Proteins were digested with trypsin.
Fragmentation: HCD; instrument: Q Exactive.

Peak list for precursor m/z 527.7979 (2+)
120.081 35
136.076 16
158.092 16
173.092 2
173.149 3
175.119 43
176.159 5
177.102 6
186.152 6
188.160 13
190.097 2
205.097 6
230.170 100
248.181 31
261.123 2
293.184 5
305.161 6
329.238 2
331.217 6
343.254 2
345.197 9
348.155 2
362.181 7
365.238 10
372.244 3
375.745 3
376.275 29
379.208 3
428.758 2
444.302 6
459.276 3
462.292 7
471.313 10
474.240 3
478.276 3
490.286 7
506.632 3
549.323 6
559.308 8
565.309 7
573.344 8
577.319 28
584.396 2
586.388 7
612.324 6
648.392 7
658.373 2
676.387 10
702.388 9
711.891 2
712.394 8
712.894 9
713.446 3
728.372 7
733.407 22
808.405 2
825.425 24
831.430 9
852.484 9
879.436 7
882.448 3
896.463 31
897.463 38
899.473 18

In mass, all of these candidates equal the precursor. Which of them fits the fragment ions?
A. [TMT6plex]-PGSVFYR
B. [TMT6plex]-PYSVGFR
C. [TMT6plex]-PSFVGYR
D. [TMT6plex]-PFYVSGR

Pick B, [TMT6plex]-PYSVGFR. Matched fragment ions of the b and y series: 2 for A, 9 for B, 2 for C and 2 for D.

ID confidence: 0.99
Matched peaks:
120.081 immonium F
136.076 immonium Y
158.092 y1-NH3
175.119 y1
230.170 whole tag
305.161 y2-NH3
362.181 y3-NH3
379.208 y3
462.292 a2
478.276 y4
490.286 b2
549.323 a3
559.308 b3-H2O
565.309 y5
577.319 b3
648.392 a4
658.373 b4-H2O
676.387 b4
728.372 y6
733.407 b5